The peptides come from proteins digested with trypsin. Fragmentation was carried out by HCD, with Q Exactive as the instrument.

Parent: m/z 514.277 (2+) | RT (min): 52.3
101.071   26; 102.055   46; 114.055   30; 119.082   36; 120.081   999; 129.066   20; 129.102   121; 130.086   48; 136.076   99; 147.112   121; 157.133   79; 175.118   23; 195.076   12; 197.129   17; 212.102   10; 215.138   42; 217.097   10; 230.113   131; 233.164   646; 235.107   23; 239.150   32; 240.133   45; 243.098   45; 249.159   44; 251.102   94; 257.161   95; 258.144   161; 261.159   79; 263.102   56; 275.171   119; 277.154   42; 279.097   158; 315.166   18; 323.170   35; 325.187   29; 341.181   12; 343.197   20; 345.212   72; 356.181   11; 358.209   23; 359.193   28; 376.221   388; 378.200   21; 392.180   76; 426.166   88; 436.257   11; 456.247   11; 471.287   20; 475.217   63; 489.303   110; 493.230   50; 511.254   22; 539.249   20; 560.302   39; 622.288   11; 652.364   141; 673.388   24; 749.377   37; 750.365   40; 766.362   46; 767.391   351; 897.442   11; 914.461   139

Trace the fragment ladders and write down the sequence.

Taking the precursor at m/z 514.277 with its charge of 2+, we get a neutral mass of 1026.539 Da.

y ions, from the C-terminus, starting at water plus a proton (19.018):
y1 147.112: +128.094 = K
y2 275.171: +128.059 = Q
y3 376.221: +101.050 = T
y4 489.303: +113.082 = L/I
y5 652.364: +163.061 = Y
y6 767.391: +115.027 = D
y7 914.461: +147.070 = F
Delta (MH+ - last y): 113.09 = L/I

b series, N-terminal residue first, counted from a proton (1.007):
b2 261.159: +260.152 = a gap that could be F + L/I
b4 539.249: +278.090 = a gap that could be D + Y, or F + M, or M + M(+15.99)

The spectrum matches LFDYITQK, whose calculated mass is 1026.539 Da. These steps cannot tell L from I.

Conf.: near certain
Annotation: 101.071 (Q immonium), 120.081 (F immonium), 129.102 (y1-H2O+), 130.086 (y1-NH3+), 136.076 (Y immonium), 147.112 (y1+), 197.129 (IT-H2O internal), 212.102 (TQ-H2O internal), 215.138 (IT internal), 230.113 (TQ internal), 233.164 (a2+), 235.107 (FD-CO internal), 249.159 (YI-CO internal), 251.102 (DY-CO internal), 257.161 (y2-H2O+), 258.144 (y2-NH3+), 261.159 (b2+), 263.102 (FD internal), 275.171 (y2+), 277.154 (YI internal), 279.097 (DY internal), 325.187 (ITQ-H2O internal), 343.197 (ITQ internal), 358.209 (y3-H2O+), 359.193 (y3-NH3+), 376.221 (y3+), 378.200 (YIT internal), 392.180 (DYI internal), 426.166 (FDY internal), 471.287 (y4-H2O+), 489.303 (y4+), 493.230 (DYIT internal), 511.254 (a4+), 539.249 (b4+), 652.364 (y5+), 749.377 (y6-H2O+), 750.365 (y6-NH3+), 767.391 (y6+), 914.461 (y7+)